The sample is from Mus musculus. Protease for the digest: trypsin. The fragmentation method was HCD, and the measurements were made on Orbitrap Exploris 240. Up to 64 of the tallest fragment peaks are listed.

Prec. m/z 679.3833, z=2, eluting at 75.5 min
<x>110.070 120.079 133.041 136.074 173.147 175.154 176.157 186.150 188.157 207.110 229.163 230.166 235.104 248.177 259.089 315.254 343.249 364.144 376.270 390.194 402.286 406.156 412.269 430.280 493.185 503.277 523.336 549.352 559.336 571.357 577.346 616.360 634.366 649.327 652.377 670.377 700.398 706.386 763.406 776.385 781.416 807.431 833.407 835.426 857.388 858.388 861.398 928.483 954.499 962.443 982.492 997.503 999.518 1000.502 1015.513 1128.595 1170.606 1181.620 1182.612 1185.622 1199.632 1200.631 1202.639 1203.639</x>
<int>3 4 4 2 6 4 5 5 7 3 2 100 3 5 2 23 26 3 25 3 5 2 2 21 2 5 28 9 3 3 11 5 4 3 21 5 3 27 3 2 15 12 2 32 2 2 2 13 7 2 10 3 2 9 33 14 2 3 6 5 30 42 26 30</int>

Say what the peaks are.
whole tag 230.166, y6 1015.513, b5 835.426, y2 523.336, b4 706.386, b1 343.249, y1 376.270, a1 315.254, y3 652.377, b2 430.280, y4 781.416, y5 928.483, a5 807.431, b3 577.346, b6 982.492, a3 549.352, a6 954.499, precursor-18^2 670.377, a2 402.286, imm(F) 120.079, y3-18 634.366, SF internal 235.104, y6-18 997.503, SF-28 internal 207.110, y4-18 763.406, b3-18 559.336, SFE internal 364.144, b2-18 412.269, SFEE internal 493.185, EE internal 259.089, FEE internal 406.156

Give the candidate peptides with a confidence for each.
[TMT6plex]-LSFEEFK[TMT6plex] (high, 99%)

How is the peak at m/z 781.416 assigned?
The signal at m/z 781.416 is annotated y4: the last 4 residues (EEFK), charge 1+.

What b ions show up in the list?
b1, b2, b3, b4, b5 and b6.

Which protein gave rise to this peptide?
N-terminal EF-hand calcium-binding protein 1 (Necab1, Q8BG18), residues 46 to 52.

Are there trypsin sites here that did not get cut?
Missed sites: 0.